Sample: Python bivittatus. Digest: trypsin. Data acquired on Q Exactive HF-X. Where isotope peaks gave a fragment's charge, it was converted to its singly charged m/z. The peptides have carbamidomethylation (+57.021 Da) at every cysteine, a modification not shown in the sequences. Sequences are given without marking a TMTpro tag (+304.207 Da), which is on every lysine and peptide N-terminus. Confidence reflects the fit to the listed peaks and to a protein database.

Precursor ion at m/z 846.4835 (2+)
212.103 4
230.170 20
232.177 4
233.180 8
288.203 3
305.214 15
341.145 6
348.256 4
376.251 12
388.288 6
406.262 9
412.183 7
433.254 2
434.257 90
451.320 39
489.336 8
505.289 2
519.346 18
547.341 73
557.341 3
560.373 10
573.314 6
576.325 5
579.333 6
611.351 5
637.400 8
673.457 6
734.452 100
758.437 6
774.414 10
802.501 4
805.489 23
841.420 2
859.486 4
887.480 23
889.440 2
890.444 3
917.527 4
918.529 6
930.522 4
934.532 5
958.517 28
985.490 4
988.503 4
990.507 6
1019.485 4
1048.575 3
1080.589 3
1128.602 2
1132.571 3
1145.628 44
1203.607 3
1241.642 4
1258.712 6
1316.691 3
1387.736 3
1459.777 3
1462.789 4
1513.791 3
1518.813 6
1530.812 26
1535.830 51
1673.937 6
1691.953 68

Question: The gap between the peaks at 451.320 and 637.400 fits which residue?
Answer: Subtraction gives 186.080, which matches the residue mass of tryptophan (W) (186.079).

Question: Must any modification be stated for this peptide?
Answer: The answer is no.

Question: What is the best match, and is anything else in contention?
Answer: EIPNEAPWK
P(correct): 0.99

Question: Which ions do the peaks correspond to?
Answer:
ion	m/z
internal PN	212.103
whole tag	305.214
internal PNE	341.145
a1	406.262
internal PNEA	412.183
b1	434.257
y1	451.320
a2	519.346
b2	547.341
y7++	573.314
y2	637.400
y3	734.452
b4	758.437
y4	805.489
a5	859.486
b5	887.480
a6	930.522
y5	934.532
b6	958.517
y6	1048.575
y7-NH3	1128.602
y7	1145.628
b8	1241.642
y8	1258.712
prec	1691.953

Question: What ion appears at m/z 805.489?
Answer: The peak at m/z 805.489 is assigned to y4, which represents the last 4 residues (APWK), charge 1+.

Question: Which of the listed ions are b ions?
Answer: b1, b2, b4, b5, b6 and b8.

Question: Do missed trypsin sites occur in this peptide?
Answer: No missed sites.